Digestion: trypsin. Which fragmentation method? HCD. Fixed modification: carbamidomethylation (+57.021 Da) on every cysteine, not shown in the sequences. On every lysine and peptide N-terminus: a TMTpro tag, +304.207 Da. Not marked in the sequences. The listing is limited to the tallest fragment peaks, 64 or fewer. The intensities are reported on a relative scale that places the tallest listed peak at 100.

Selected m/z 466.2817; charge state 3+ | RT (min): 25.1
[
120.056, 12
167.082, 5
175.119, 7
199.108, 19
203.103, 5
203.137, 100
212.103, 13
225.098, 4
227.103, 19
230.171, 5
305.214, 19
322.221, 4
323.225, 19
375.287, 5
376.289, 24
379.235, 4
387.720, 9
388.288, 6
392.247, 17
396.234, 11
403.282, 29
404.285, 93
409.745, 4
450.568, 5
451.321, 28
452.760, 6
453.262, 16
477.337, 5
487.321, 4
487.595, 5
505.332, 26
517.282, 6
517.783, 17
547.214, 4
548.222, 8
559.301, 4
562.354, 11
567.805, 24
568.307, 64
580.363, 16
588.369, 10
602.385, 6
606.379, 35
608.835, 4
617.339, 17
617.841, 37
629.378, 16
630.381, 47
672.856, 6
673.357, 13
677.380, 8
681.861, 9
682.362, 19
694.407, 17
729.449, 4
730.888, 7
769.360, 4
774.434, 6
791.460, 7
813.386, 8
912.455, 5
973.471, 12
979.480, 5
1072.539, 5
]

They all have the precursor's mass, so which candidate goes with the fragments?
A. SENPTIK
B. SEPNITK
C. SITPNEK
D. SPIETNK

SITPNEK (C). Number of matched b and y ions: 2 for A, 2 for B, 8 for C and 3 for D.

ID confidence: very high
Assignments: [(451.321, "y(1) +K"), (580.363, "y(2) +E"), (694.407, "y(3) +N"), (791.460, "y(4) +P"), (396.234, "y(4)^2"), (392.247, "b(1) +S"), (505.332, "b(2) +I"), (606.379, "b(3) +T"), (562.354, "y(2)-18"), (677.380, "y(3)-17"), (774.434, "y(4)-17"), (387.720, "y(4)-17^2"), (487.321, "b(2)-18"), (588.369, "b(3)-18"), (477.337, "a(2)"), (305.214, "intact tag")]